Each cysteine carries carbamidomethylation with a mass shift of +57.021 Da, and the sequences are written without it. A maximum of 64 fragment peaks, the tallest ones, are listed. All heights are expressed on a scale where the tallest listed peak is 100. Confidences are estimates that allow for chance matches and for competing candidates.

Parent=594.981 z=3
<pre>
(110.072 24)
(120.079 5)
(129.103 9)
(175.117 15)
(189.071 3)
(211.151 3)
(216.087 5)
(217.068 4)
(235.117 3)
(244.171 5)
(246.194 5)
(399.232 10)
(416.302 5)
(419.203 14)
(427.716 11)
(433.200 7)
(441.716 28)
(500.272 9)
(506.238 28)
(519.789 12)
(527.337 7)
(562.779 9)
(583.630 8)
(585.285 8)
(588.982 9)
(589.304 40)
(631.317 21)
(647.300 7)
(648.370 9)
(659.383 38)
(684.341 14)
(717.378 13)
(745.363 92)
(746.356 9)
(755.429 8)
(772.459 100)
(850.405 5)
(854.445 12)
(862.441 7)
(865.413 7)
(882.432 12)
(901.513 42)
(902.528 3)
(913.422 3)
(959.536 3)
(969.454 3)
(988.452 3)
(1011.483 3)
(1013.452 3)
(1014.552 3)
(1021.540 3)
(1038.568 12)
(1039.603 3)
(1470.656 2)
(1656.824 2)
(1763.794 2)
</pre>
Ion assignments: 110.072 -> H immonium, 175.117 -> y1, 399.232 -> b3, 416.302 -> y3, 433.200 -> b7-NH3²⁺, 441.716 -> b7²⁺, 506.238 -> b8²⁺, 519.789 -> y8²⁺, 527.337 -> y4-H2O, 562.779 -> b9²⁺, 588.982 -> precursor-H2O³⁺, 589.304 -> precursor-NH3³⁺, 631.317 -> b5, 659.383 -> y5, 684.341 -> y11-NH3²⁺, 745.363 -> b6, 755.429 -> y6-NH3, 772.459 -> y6, 865.413 -> b7-NH3, 882.432 -> b7, 901.513 -> y7, 1011.483 -> b8, 1021.540 -> y8-NH3, 1038.568 -> y8
Call: RLETMNHELNEKLR, probability 99%
Monoisotopic mass: 1781.9207 Da
Bonds covered: 8 of 13
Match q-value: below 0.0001
Neutral mass: 1781.921 Da

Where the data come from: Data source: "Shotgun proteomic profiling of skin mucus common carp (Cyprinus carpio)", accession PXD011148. Derived from Cyprinus carpio. Mucus solubilized in urea/thiourea/CHAPS lysis buffer, sonicated; 1D SDS-PAGE, silver staining, in-gel trypsin digestion; nano-LC on a 25 cm PepMap C18 column, TripleTOF 5600+ with IDA library runs and SWATH quantification. The sample: material: skin mucus; treatment: Ichthyophthirius multifiliis exposure by cohabitation; time: 1 day post-exposure; group: exposed 1 day. Proteolysis: trypsin. Spectra were acquired on TripleTOF 5600.